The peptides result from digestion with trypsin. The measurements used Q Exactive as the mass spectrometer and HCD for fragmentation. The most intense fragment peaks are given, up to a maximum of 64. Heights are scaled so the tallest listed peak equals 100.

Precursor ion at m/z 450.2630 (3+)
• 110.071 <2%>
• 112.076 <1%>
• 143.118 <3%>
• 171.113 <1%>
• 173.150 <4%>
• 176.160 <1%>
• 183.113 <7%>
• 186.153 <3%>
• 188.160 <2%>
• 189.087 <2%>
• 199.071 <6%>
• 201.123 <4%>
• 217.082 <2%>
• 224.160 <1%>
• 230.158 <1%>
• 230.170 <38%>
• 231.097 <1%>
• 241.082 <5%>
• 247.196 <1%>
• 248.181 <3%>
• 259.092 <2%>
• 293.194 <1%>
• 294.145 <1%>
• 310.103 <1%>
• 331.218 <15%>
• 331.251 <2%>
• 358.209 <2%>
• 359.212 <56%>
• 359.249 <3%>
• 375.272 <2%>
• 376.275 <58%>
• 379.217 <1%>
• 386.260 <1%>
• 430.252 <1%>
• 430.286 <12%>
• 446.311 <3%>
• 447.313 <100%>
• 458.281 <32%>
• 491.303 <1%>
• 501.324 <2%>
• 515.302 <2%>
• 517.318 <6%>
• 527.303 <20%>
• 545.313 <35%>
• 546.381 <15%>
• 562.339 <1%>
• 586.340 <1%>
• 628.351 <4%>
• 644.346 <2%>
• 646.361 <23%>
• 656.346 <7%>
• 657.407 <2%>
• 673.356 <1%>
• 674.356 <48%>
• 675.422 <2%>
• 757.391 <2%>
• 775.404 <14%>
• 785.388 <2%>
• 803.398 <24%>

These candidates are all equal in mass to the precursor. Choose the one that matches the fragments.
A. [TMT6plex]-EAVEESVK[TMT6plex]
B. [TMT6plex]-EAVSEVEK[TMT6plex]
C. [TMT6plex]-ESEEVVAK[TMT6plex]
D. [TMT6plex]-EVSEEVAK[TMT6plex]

D: [TMT6plex]-EVSEEVAK[TMT6plex].

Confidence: confident, 99%
Assignments:
- VA-CO internal, 143.118
- VA internal, 171.113
- SE-CO internal, 189.087
- SE-H2O internal, 199.071
- SE internal, 217.082
- y2^2+, 224.160
- tag ion, 230.170
- EE-CO internal, 231.097
- EE-H2O internal, 241.082
- EE internal, 259.092
- a1, 331.218
- b1, 359.212
- y1-NH3, 359.249
- y1, 376.275
- a2, 430.286
- y2, 447.313
- b2, 458.281
- a3, 517.318
- b3-H2O, 527.303
- b3, 545.313
- y3, 546.381
- a4, 646.361
- b4-H2O, 656.346
- y4-H2O, 657.407
- b4, 674.356
- y4, 675.422
- a5, 775.404
- b5-H2O, 785.388
- b5, 803.398